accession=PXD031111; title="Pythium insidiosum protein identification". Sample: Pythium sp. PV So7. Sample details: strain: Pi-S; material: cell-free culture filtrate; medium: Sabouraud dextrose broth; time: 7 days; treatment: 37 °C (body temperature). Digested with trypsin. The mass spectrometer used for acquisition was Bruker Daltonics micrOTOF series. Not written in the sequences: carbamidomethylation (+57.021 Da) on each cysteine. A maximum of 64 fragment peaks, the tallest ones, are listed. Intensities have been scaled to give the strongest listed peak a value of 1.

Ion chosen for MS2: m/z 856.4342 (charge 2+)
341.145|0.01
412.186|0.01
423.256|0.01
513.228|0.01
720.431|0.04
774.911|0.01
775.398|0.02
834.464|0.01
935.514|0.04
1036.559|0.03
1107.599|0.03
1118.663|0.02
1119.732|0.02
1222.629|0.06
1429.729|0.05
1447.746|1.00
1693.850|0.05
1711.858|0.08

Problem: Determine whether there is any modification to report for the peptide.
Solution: No.

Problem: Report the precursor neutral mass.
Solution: Result 1710.854 Da; calc: (m/z − 1.00728) × 2.

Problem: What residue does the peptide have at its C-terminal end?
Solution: Residue: lysine (K).

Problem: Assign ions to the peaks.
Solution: y(3)+ +LYK at 423.256, y(6)+ +PSL at 720.431, y(7)+ +N at 834.464, y(8)+ +T at 935.514, y(9)+ +T at 1036.559, y(10)+ +A at 1107.599, y(11)+ +D at 1222.629, y(13)+ +PQ at 1447.746, y(14)++ +T at 774.911, y(13)-H2O+ at 1429.729, internal PQD at 341.145, internal PQDAT at 513.228

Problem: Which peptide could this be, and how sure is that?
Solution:
#1 YTPQDATTNPSLLYK	99%